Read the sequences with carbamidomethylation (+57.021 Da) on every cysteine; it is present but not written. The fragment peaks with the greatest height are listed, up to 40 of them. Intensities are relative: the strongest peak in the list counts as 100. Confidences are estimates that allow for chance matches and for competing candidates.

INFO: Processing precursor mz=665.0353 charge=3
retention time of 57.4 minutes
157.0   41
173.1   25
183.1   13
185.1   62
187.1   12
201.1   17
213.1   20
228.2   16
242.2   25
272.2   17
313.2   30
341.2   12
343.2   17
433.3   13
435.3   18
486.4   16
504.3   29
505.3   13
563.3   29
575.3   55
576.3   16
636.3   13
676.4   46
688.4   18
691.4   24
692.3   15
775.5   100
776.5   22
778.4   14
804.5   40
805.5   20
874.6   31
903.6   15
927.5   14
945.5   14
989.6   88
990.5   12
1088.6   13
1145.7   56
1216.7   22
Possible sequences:
* VIIEGTLSNYVITQDSLK (confidence 0.90)
Theoretical neutral mass: 1992.0779 Da
Mass error: +3.1 ppm
Bonds covered: 6 of 17
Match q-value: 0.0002
From protein: Uncharacterized protein (Nmar_0627, A9A394)
Organism: Nitrosopumilus maritimus
Order not fixed by the main ion series: V1-I2, I3-E4, G5-N9, T13-K18
Peak annotations: {"a2": 185.1, "y7": 804.5, "y2-18": 242.2, "y6": 691.4, "y7 M+1": 805.5, "b2": 213.1, "b4^2": 228.2, "y8": 903.6, "b9": 927.5}

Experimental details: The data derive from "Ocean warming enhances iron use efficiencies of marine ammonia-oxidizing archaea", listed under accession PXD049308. In terms of species, the sample is from Nitrosopumilus maritimus SCM1. Sample conditions: strain: SCM1; material: whole cells; medium: trace metal clean medium with 1 mM ammonia. The protease used was trypsin. Spectrometer: Orbitrap Fusion. Fragments were measured at unit resolution, so match them within 0.5 m/z.